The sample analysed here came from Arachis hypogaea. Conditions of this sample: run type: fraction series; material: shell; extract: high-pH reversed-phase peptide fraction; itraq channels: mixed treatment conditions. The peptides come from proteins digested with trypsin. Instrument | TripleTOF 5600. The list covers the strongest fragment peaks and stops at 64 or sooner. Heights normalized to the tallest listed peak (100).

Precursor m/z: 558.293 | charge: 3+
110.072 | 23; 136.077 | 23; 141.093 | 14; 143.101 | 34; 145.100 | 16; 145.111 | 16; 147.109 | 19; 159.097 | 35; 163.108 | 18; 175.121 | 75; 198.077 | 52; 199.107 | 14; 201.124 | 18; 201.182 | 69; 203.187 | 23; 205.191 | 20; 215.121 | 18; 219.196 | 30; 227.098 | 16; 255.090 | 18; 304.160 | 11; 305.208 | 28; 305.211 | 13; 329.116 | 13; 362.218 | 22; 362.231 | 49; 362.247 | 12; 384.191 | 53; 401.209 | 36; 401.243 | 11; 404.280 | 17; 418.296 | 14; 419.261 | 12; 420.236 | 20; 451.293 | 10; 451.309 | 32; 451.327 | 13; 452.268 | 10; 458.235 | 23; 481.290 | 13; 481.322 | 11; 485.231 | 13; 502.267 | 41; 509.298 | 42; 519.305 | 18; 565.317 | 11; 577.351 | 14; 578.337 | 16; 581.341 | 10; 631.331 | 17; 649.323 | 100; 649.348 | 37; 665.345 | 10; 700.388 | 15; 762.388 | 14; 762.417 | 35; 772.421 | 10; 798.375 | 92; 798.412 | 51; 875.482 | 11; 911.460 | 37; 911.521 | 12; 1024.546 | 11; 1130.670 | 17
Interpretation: (itraq8)-GFSSDLIFTPER
Probability: 99%
PTMs: an iTRAQ 8-plex tag on the N-terminus
Theoretical neutral mass: 1671.8775 Da
Backbone bonds with an ion: 9 of 11
Interpreted peaks: [(175.121, "y1"), (304.160, "y2"), (401.209, "y3"), (502.267, "y4"), (649.323, "y5"), (762.417, "y6"), (875.482, "y7"), (362.231, "b1"), (509.298, "b2"), (798.375, "b5"), (911.460, "b6"), (1024.546, "b7"), (384.191, "y3-NH3"), (485.231, "y4-NH3"), (631.331, "y5-H2O"), (665.345, "b4-H2O"), (305.211, "intact tag")]